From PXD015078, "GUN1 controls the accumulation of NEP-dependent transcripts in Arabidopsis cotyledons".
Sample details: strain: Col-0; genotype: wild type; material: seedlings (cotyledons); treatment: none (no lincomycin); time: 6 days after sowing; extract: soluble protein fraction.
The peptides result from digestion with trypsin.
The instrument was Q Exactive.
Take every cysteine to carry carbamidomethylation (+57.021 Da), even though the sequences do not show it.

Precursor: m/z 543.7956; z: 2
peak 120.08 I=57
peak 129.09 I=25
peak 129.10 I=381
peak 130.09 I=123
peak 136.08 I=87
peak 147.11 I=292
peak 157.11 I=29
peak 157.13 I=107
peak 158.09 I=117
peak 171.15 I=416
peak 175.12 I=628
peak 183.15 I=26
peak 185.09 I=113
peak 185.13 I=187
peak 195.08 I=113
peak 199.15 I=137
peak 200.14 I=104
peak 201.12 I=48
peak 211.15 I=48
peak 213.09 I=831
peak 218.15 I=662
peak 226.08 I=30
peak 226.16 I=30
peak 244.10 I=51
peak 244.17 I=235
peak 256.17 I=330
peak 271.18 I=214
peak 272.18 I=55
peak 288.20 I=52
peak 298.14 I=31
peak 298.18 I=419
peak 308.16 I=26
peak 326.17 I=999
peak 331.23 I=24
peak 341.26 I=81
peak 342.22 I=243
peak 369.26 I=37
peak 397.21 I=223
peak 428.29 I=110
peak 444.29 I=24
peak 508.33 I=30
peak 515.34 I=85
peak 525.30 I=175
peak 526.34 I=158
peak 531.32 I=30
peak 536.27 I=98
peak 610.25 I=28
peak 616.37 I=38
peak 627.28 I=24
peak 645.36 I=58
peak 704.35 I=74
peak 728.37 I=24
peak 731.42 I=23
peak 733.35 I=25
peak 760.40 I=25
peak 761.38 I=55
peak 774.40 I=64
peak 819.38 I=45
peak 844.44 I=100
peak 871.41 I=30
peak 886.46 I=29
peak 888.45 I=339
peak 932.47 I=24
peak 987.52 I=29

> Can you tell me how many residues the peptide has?
10 residues in total.

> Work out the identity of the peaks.
| m/z | ion |
|---|---|
| 147.11 | y1 |
| 244.17 | y2 |
| 444.29 | y4 |
| 531.32 | y5 |
| 645.36 | y6 |
| 774.40 | y7 |
| 888.45 | y8 |
| 987.52 | y9 |
| 199.15 | b2 |
| 129.10 | y1-H2O |
| 130.09 | y1-NH3 |
| 226.16 | y2-H2O |
| 871.41 | y8-NH3 |
| 171.15 | a2 |

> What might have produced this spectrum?
VVNENSSLPK, 99%

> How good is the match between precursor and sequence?
A theoretical m/z of 543.7931 puts the error at +4.6 ppm.

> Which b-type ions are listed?
b2.

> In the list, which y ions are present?
y1, y2, y4, y5, y6, y7, y8 and y9.